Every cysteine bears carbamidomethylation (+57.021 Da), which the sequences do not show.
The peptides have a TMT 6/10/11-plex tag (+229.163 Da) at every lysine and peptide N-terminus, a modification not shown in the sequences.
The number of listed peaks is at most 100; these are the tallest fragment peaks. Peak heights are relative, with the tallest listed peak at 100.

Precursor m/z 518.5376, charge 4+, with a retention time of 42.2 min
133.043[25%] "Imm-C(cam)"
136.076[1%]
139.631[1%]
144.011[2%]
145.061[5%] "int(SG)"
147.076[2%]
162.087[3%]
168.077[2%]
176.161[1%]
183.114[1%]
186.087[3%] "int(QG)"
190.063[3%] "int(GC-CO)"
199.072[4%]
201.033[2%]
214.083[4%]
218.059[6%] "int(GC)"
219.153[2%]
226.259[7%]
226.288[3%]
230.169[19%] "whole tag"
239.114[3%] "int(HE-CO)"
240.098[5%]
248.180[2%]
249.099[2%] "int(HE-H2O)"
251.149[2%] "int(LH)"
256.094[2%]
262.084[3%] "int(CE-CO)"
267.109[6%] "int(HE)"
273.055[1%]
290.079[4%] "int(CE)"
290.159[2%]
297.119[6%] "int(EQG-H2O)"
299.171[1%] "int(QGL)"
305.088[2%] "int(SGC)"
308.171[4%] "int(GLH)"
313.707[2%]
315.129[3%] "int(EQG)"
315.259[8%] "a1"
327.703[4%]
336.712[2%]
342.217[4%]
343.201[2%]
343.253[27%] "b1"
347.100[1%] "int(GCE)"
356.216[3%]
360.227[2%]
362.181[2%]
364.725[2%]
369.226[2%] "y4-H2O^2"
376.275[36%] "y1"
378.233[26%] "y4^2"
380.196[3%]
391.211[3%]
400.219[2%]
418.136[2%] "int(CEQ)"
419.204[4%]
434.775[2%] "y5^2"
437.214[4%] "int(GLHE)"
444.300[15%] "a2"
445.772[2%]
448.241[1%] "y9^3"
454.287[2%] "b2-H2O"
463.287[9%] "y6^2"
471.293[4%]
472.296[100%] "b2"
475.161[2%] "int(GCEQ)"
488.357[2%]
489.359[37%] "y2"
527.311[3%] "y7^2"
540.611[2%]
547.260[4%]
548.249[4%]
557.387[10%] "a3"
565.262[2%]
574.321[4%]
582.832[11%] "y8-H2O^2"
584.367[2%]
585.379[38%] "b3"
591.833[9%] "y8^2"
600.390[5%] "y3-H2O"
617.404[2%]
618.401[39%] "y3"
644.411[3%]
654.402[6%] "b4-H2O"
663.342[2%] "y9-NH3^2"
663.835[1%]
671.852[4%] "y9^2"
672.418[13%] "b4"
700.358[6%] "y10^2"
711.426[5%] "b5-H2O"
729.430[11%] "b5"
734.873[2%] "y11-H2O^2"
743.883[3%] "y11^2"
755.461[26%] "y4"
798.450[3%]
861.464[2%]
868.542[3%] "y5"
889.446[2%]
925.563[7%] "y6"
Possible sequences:
#1 LELSGCEQGLHEIK [firm]
Modified residues: only the fixed ones
Molecular formula: C84[13C]8H153N21[15N]2O28S
Mass error: +1.3 ppm
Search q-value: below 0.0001
Residues the ladder does not order: none

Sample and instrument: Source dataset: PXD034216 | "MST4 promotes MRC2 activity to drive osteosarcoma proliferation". Derived from Homo sapiens. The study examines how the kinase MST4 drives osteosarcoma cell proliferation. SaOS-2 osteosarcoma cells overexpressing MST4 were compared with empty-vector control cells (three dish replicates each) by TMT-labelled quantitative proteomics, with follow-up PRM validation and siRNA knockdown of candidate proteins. Recorded for this sample: strain: SaOS-2; material: osteosarcoma cells; tmt mix: MST4 overexpression and empty vector control, three replicates each. Proteolysis: trypsin. Fragmentation was carried out by HCD, with Orbitrap Fusion as the instrument.